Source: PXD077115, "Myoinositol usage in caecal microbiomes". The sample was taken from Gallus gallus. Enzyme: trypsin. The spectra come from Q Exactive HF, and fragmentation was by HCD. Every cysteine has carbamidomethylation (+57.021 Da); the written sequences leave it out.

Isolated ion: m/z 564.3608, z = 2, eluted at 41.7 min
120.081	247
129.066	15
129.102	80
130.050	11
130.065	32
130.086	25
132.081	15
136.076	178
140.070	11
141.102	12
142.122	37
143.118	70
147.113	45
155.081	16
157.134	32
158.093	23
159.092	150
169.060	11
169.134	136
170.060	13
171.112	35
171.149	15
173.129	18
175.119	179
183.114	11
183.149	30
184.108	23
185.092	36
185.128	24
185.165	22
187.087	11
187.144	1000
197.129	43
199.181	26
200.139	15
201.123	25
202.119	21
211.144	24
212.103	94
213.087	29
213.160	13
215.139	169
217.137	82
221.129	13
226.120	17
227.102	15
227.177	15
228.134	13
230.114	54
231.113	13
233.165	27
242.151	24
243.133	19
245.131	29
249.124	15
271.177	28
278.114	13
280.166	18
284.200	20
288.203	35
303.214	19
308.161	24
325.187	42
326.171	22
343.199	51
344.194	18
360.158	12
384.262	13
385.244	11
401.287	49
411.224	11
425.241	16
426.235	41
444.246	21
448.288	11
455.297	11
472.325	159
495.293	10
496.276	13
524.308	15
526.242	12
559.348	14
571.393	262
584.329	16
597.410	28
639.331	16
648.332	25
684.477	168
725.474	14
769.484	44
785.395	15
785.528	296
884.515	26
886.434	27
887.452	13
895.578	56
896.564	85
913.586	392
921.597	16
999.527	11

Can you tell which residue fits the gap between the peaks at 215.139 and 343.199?
That is a gap of 128.060, so it matches glutamine (Q) (residue mass 128.059).

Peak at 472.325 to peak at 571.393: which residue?
The gap amounts to 99.068; the matching residue is valine (V) at residue mass 99.068.

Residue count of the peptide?
It has 10 residues.

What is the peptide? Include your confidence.
TIQTIVALLR (confident)

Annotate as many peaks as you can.
175.12 -> y1+, 288.20 -> y2+, 401.29 -> y3+, 472.33 -> y4+, 571.39 -> y5+, 684.48 -> y6+, 785.53 -> y7+, 913.59 -> y8+, 215.14 -> b2+, 343.20 -> b3+, 444.25 -> b4+, 158.09 -> y1-NH3+, 271.18 -> y2-NH3+, 384.26 -> y3-NH3+, 455.30 -> y4-NH3+, 895.58 -> y8-H2O+, 896.56 -> y8-NH3+, 448.29 -> y8-H2O++, 197.13 -> b2-H2O+, 325.19 -> b3-H2O+, 326.17 -> b3-NH3+, 426.24 -> b4-H2O+, 187.14 -> a2+, 143.12 -> int VA-CO, 157.13 -> int AL-CO, 171.11 -> int VA, 185.13 -> int AL, 185.17 -> int IV-CO, 199.18 -> int LL-CO, 202.12 -> int QT-CO, 212.10 -> int QT-H2O, 213.16 -> int IV, 227.18 -> int LL, 230.11 -> int QT, 242.15 -> int IQ, 284.20 -> int IVA, 385.24 -> int TIVA

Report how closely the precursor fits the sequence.
That is an error of -0.3 ppm, since the calculated m/z is 564.3610.

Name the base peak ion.
m/z 187.144 corresponds to a2+, i.e. the first 2 residues (TI), charge 1+, minus CO.

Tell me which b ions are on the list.
b2, b3 and b4.

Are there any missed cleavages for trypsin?
Count: 0.